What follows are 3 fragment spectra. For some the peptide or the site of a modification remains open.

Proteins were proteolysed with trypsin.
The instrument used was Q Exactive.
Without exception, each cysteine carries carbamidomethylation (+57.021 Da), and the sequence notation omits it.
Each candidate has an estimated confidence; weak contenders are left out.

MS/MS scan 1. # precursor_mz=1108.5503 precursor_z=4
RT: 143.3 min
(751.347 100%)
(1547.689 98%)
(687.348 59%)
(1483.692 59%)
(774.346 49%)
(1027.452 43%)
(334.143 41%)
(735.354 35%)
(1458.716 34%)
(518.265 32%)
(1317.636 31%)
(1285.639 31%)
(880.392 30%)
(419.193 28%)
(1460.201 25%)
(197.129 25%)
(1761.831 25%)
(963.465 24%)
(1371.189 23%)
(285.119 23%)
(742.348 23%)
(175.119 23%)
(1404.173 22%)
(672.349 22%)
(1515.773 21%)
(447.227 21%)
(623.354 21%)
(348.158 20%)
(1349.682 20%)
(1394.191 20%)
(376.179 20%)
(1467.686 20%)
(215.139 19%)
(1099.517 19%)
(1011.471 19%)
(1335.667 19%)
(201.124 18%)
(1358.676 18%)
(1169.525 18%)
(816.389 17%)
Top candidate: IHFMLSSYAPIISAEKAYHEQLSVAEITNSAFEPASMM(ox)AK selected as M+2 (doubtful); else IHFMLSSYAPIISAEKAYHEQLSVAEITNSAFEPASM(ox)MAK selected as M+2 (doubtful); else IHFMLSSYAPIISAEKAYHEQLSVAEITN(deam)SAFEPASMM(ox)AK selected as M+1 (doubtful)
Precursor neutral mass: 4430.172 Da (M+2 peak)
Assigned peaks (first sequence): [(201.124, "y2-NH3+"), (348.158, "y3-NH3+"), (376.179, "y7++"), (419.193, "int MLSS"), (687.348, "y7-CH4SO+"), (751.347, "y7+"), (816.389, "b7+"), (880.392, "y8+"), (1027.452, "y9+"), (1349.682, "b24-H2O++"), (1358.676, "b24++"), (1394.191, "b25++"), (1458.716, "b26++")]

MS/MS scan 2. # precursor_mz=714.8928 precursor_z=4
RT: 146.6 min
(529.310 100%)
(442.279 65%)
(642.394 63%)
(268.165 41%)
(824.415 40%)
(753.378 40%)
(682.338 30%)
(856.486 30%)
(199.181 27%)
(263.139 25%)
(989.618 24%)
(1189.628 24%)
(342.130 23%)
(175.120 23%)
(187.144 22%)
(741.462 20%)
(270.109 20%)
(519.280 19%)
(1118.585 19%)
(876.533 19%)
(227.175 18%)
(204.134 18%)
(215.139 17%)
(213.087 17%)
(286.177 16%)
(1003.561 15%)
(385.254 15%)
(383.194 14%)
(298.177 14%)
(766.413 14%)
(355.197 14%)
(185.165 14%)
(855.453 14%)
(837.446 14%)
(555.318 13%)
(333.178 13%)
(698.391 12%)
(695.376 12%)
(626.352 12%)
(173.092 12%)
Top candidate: IIEQAAASAPDGIITTLADFDVLSGPIR selected as M+2 (confident)
Calculated monoisotopic mass: 2853.5124 Da
Precursor neutral mass: 2855.542 Da (M+2 peak)
Assigned peaks: [(175.120, "y1+"), (187.144, "int IT-CO"), (199.181, "a2+"), (213.087, "int PD"), (215.139, "int IT"), (227.175, "b2+"), (268.165, "int GPI"), (270.109, "int PDG"), (286.177, "int TLA"), (355.197, "int LSGP"), (383.194, "int PDGI"), (385.254, "y3+"), (442.279, "y4+"), (529.310, "y5+"), (555.318, "b5+"), (626.352, "b6+"), (642.394, "y6+"), (741.462, "y7+"), (766.413, "b8-H2O+"), (837.446, "b9-H2O+"), (855.453, "b9+"), (856.486, "y8+"), (1003.561, "y9+"), (1118.585, "y10+"), (1189.628, "y11+")]

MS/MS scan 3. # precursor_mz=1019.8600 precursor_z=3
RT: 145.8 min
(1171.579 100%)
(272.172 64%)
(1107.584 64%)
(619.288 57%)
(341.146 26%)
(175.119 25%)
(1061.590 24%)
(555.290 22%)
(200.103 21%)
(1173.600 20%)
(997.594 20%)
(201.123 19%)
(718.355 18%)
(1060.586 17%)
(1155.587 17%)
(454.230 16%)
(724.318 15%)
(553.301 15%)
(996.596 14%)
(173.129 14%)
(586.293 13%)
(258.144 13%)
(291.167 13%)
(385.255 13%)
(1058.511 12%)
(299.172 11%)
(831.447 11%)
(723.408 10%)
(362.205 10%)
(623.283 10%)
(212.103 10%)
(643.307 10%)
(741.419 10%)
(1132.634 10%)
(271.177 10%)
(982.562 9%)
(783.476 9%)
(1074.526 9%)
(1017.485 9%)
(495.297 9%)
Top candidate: TVGLAADLLQSMGMSVAQLPGGEIVPAM(ox)ER (fairly confident)
Calculated monoisotopic mass: 3056.5345 Da
Precursor neutral mass: 3056.558 Da
Assigned peaks: [(173.129, "a2+"), (175.119, "y1+"), (200.103, "int AQ"), (201.123, "b2+"), (212.103, "int PGG"), (258.144, "b3+"), (299.172, "int VAQ"), (341.146, "int PGGE"), (454.230, "int PGGEI"), (495.297, "b6-H2O+"), (553.301, "int PGGEIV"), (555.290, "y5-CH4SO+"), (586.293, "y11++"), (619.288, "y5+"), (718.355, "y6+"), (723.408, "b8-H2O+"), (741.419, "b8+"), (831.447, "y7+"), (982.562, "b10+"), (1074.526, "y10+"), (1107.584, "y11-CH4SO+"), (1171.579, "y11+")]